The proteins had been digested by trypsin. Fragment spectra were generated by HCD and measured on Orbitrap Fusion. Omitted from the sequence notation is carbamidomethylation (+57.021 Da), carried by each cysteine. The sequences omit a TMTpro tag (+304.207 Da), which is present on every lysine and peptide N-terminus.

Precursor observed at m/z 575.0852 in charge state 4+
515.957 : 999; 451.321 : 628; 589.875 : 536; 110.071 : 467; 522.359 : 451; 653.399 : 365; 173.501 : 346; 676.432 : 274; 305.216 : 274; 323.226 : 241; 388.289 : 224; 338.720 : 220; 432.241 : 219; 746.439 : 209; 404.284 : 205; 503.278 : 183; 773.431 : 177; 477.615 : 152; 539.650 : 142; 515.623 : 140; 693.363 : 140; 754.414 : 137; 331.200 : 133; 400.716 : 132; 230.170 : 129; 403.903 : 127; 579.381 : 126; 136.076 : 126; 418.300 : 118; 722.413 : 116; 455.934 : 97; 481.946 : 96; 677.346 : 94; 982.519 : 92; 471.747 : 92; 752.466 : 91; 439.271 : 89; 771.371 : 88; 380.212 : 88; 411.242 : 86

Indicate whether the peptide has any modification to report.
No, nothing to report.

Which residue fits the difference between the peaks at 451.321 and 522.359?
For a gap of 71.038, the match is alanine (A), with residue mass 71.037.

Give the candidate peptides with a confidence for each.
VINDKHDDVMAK
Match probability: 99%

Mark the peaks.
immonium H 110.071 | cleaved tag 305.216 | b1 404.284 | b6^3 439.271 | y1 451.321 | b7^3 477.615 | b8^3 515.957 | y2 522.359 | b5^2 589.875 | y3 653.399 | b4 746.439 | y4 752.466 | b8^2 773.431 | y6 982.519